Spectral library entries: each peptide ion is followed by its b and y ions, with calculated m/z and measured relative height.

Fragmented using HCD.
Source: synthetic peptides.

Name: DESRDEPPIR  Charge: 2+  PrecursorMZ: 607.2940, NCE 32
m/z=175.119 | h=0.41 | assignment=y1
m/z=245.077 | h=0.08 | assignment=b2
m/z=332.109 | h=0.02 | assignment=b3
m/z=385.256 | h=0.03 | assignment=y3
m/z=415.170 | h=0.15 | assignment=b7(2+)
m/z=463.696 | h=0.06 | assignment=b8(2+)
m/z=482.309 | h=1.00 | assignment=y4
m/z=485.259 | h=0.96 | assignment=y8(2+)
m/z=488.210 | h=0.14 | assignment=b4
m/z=549.781 | h=0.81 | assignment=y9(2+)
m/z=603.237 | h=0.35 | assignment=b5
m/z=611.351 | h=0.26 | assignment=y5
m/z=726.378 | h=0.12 | assignment=y6
m/z=732.279 | h=0.64 | assignment=b6
m/z=829.332 | h=0.07 | assignment=b7
m/z=1039.469 | h=0.16 | assignment=b9

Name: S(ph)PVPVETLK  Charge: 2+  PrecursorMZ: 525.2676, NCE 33
m/z=147.113 | h=0.06 | assignment=y1
m/z=260.197 | h=0.02 | assignment=y2
m/z=265.058 | h=0.03 | assignment=b2
m/z=343.708 | h=0.15 | assignment=y6(2+)
m/z=361.245 | h=0.06 | assignment=y3
m/z=364.127 | h=0.16 | assignment=b3
m/z=490.287 | h=0.05 | assignment=y4
m/z=589.356 | h=0.04 | assignment=y5
m/z=686.408 | h=1.00 | assignment=y6
m/z=785.477 | h=0.07 | assignment=y7
m/z=882.529 | h=0.02 | assignment=y8

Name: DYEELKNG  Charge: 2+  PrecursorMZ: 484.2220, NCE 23
m/z=190.082 | h=0.18 | assignment=y2
m/z=279.098 | h=0.83 | assignment=b2
m/z=318.177 | h=0.31 | assignment=y3
m/z=345.177 | h=0.05 | assignment=y6(2+)
m/z=389.685 | h=0.01 | assignment=b6(2+)
m/z=408.140 | h=0.27 | assignment=b3
m/z=426.709 | h=0.10 | assignment=y7(2+)
m/z=431.261 | h=0.33 | assignment=y4
m/z=446.706 | h=0.04 | assignment=b7(2+)
m/z=537.183 | h=0.18 | assignment=b4
m/z=560.304 | h=0.50 | assignment=y5
m/z=650.267 | h=0.11 | assignment=b5
m/z=689.346 | h=1.00 | assignment=y6
m/z=778.362 | h=0.02 | assignment=b6

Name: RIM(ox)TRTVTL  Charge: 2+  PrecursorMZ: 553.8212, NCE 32
m/z=132.102 | h=0.33 | assignment=y1
m/z=233.150 | h=1.00 | assignment=y2
m/z=337.692 | h=0.33 | assignment=b5(2+)
m/z=488.274 | h=0.50 | assignment=b8(2+)
m/z=589.367 | h=0.50 | assignment=y5

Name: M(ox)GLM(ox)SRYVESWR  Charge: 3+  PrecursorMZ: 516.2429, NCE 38
m/z=175.119 | h=0.81 | assignment=y1
m/z=205.064 | h=0.21 | assignment=b2
m/z=224.619 | h=0.02 | assignment=y3(2+)
m/z=318.148 | h=0.15 | assignment=b3
m/z=354.662 | h=0.02 | assignment=b6(2+)
m/z=361.198 | h=0.17 | assignment=y2
m/z=420.206 | h=0.02 | assignment=y6(2+)
m/z=448.230 | h=0.92 | assignment=y3
m/z=498.257 | h=0.23 | assignment=y7(2+)
m/z=541.773 | h=1.00 | assignment=y8(2+)
m/z=577.273 | h=0.98 | assignment=y4
m/z=615.290 | h=0.71 | assignment=y9(2+)
m/z=671.832 | h=0.15 | assignment=y10(2+)
m/z=676.341 | h=0.42 | assignment=y5
m/z=700.343 | h=0.25 | assignment=y11(2+)
m/z=708.317 | h=0.02 | assignment=b6
m/z=839.405 | h=0.44 | assignment=y6

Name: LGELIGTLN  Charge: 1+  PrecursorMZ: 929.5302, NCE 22
m/z=300.155 | h=0.11 | assignment=b3
m/z=404.214 | h=0.16 | assignment=y4
m/z=413.239 | h=0.56 | assignment=b4
m/z=517.298 | h=0.40 | assignment=y5
m/z=526.324 | h=0.61 | assignment=b5
m/z=583.345 | h=0.19 | assignment=b6
m/z=684.393 | h=0.48 | assignment=b7
m/z=797.477 | h=1.00 | assignment=b8

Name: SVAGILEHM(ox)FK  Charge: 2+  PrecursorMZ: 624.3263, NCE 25
m/z=147.113 | h=0.12 | assignment=y1
m/z=187.108 | h=0.53 | assignment=b2
m/z=258.145 | h=0.12 | assignment=b3
m/z=315.166 | h=0.29 | assignment=b4
m/z=428.250 | h=0.12 | assignment=b5
m/z=441.217 | h=0.06 | assignment=y3
m/z=495.758 | h=0.24 | assignment=y8(2+)
m/z=531.276 | h=1.00 | assignment=y9(2+)
m/z=578.276 | h=0.24 | assignment=y4
m/z=580.810 | h=0.06 | assignment=y10(2+)
m/z=707.318 | h=0.24 | assignment=y5
m/z=820.402 | h=0.59 | assignment=y6
m/z=933.486 | h=0.12 | assignment=y7
m/z=990.508 | h=0.29 | assignment=y8
m/z=1061.545 | h=0.53 | assignment=y9

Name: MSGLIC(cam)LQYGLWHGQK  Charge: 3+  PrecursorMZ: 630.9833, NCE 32
m/z=147.113 | h=0.17 | assignment=y1
m/z=219.080 | h=0.56 | assignment=b2
m/z=275.171 | h=0.06 | assignment=y2
m/z=276.101 | h=0.44 | assignment=b3
m/z=328.169 | h=0.04 | assignment=y5(2+)
m/z=332.193 | h=0.51 | assignment=y3
m/z=384.711 | h=0.01 | assignment=y6(2+)
m/z=389.185 | h=0.26 | assignment=b4
m/z=413.222 | h=0.06 | assignment=y7(2+)
m/z=469.252 | h=0.65 | assignment=y4
m/z=494.754 | h=0.09 | assignment=y8(2+)
m/z=502.269 | h=0.10 | assignment=b5
m/z=558.783 | h=0.06 | assignment=y9(2+)
m/z=615.325 | h=0.15 | assignment=y10(2+)
m/z=655.331 | h=0.48 | assignment=y5
m/z=662.300 | h=0.11 | assignment=b6
m/z=695.340 | h=0.61 | assignment=y11(2+)
m/z=751.882 | h=0.42 | assignment=y12(2+)
m/z=768.415 | h=0.16 | assignment=y6
m/z=775.384 | h=0.03 | assignment=b7
m/z=808.424 | h=0.08 | assignment=y13(2+)
m/z=825.437 | h=1.00 | assignment=y7
m/z=836.935 | h=0.22 | assignment=y14(2+)
m/z=880.451 | h=0.33 | assignment=y15(2+)
m/z=903.443 | h=0.03 | assignment=b8
m/z=988.500 | h=0.94 | assignment=y8
m/z=1116.558 | h=0.39 | assignment=y9
m/z=1229.643 | h=0.37 | assignment=y10
m/z=1389.673 | h=0.38 | assignment=y11
m/z=1502.757 | h=0.05 | assignment=y12

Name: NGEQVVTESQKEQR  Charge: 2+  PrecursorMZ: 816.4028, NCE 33
m/z=172.072 | h=0.17 | assignment=b2
m/z=175.119 | h=0.07 | assignment=y1
m/z=301.114 | h=0.37 | assignment=b3
m/z=303.178 | h=0.19 | assignment=y2
m/z=429.173 | h=0.36 | assignment=b4
m/z=432.220 | h=0.11 | assignment=y3
m/z=503.252 | h=0.04 | assignment=y8(2+)
m/z=528.241 | h=0.28 | assignment=b5
m/z=552.786 | h=0.05 | assignment=y9(2+)
m/z=560.315 | h=0.08 | assignment=y4
m/z=602.320 | h=0.04 | assignment=y10(2+)
m/z=627.310 | h=0.06 | assignment=b6
m/z=666.349 | h=0.10 | assignment=y11(2+)
m/z=688.374 | h=0.07 | assignment=y5
m/z=730.871 | h=0.04 | assignment=y12(2+)
m/z=759.381 | h=0.07 | assignment=y13(2+)
m/z=775.406 | h=0.32 | assignment=y6
m/z=904.448 | h=0.26 | assignment=y7
m/z=1005.496 | h=1.00 | assignment=y8
m/z=1104.564 | h=0.97 | assignment=y9
m/z=1203.633 | h=0.37 | assignment=y10
m/z=1329.628 | h=0.02 | assignment=b12
m/z=1331.691 | h=0.13 | assignment=y11

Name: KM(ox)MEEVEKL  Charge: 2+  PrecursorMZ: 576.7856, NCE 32
m/z=132.102 | h=0.12 | assignment=y1
m/z=260.197 | h=0.79 | assignment=y2
m/z=276.138 | h=0.06 | assignment=b2
m/z=389.239 | h=0.18 | assignment=y3
m/z=407.178 | h=0.06 | assignment=b3
m/z=488.308 | h=0.09 | assignment=y4
m/z=511.238 | h=0.06 | assignment=b8(2+)
m/z=536.221 | h=0.09 | assignment=b4
m/z=617.350 | h=0.06 | assignment=y5
m/z=665.263 | h=0.41 | assignment=b5
m/z=764.332 | h=0.65 | assignment=b6
m/z=877.434 | h=0.18 | assignment=y7
m/z=893.374 | h=1.00 | assignment=b7
m/z=1021.469 | h=0.06 | assignment=b8
m/z=1024.469 | h=0.26 | assignment=y8

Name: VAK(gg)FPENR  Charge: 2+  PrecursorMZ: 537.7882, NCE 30
m/z=171.113 | h=0.09 | assignment=b2
m/z=175.119 | h=0.04 | assignment=y1
m/z=289.162 | h=0.13 | assignment=y2
m/z=413.251 | h=0.33 | assignment=b3
m/z=418.204 | h=0.05 | assignment=y3
m/z=452.735 | h=0.32 | assignment=y6(2+)
m/z=488.254 | h=0.17 | assignment=y7(2+)
m/z=515.257 | h=1.00 | assignment=y4
m/z=560.319 | h=0.13 | assignment=b4
m/z=662.326 | h=0.84 | assignment=y5
m/z=786.414 | h=0.01 | assignment=b6
m/z=904.464 | h=0.23 | assignment=y6
m/z=975.501 | h=0.09 | assignment=y7

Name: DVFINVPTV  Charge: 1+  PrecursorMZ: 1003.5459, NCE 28
m/z=215.103 | h=0.13 | assignment=b2
m/z=219.134 | h=0.02 | assignment=y2
m/z=316.187 | h=0.59 | assignment=y3
m/z=362.171 | h=0.81 | assignment=b3
m/z=415.255 | h=0.13 | assignment=y4
m/z=475.255 | h=0.40 | assignment=b4
m/z=529.298 | h=0.08 | assignment=y5
m/z=589.298 | h=0.62 | assignment=b5
m/z=688.366 | h=1.00 | assignment=b6
m/z=785.419 | h=0.01 | assignment=b7

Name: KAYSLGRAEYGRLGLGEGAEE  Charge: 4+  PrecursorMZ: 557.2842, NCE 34
m/z=148.060 | h=1.00 | assignment=y1
m/z=200.139 | h=0.07 | assignment=b2
m/z=277.103 | h=0.06 | assignment=y2
m/z=363.203 | h=0.03 | assignment=b3
m/z=388.724 | h=0.01 | assignment=b7(2+)
m/z=488.764 | h=0.03 | assignment=b9(2+)
m/z=489.269 | h=0.01 | assignment=b13(3+)
m/z=545.970 | h=0.02 | assignment=b15(3+)
m/z=564.978 | h=0.05 | assignment=b16(3+)
m/z=607.992 | h=0.12 | assignment=b17(3+)
m/z=626.999 | h=0.53 | assignment=b18(3+)
m/z=650.678 | h=0.33 | assignment=b19(3+)
m/z=693.692 | h=0.15 | assignment=b20(3+)
m/z=761.910 | h=0.01 | assignment=b14(2+)
m/z=818.452 | h=0.02 | assignment=b15(2+)
m/z=846.963 | h=0.01 | assignment=b16(2+)
m/z=911.484 | h=0.16 | assignment=b17(2+)
m/z=932.463 | h=0.05 | assignment=y18(2+)
m/z=939.995 | h=0.29 | assignment=b18(2+)
m/z=975.513 | h=0.15 | assignment=b19(2+)

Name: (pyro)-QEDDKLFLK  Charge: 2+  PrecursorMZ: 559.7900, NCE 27
m/z=147.113 | h=1.00 | assignment=y1
m/z=241.082 | h=0.14 | assignment=b2
m/z=260.197 | h=0.45 | assignment=y2
m/z=324.726 | h=0.10 | assignment=y5(2+)
m/z=356.109 | h=0.11 | assignment=b3
m/z=382.239 | h=0.56 | assignment=y6(2+)
m/z=407.265 | h=0.38 | assignment=y3
m/z=439.753 | h=0.31 | assignment=y7(2+)
m/z=471.136 | h=0.07 | assignment=b4
m/z=504.274 | h=0.04 | assignment=y8(2+)
m/z=520.349 | h=0.29 | assignment=y4
m/z=599.231 | h=0.07 | assignment=b5
m/z=648.444 | h=0.15 | assignment=y5
m/z=712.315 | h=0.19 | assignment=b6
m/z=763.471 | h=0.05 | assignment=y6
m/z=859.383 | h=0.25 | assignment=b7
m/z=878.498 | h=0.05 | assignment=y7
m/z=972.467 | h=0.18 | assignment=b8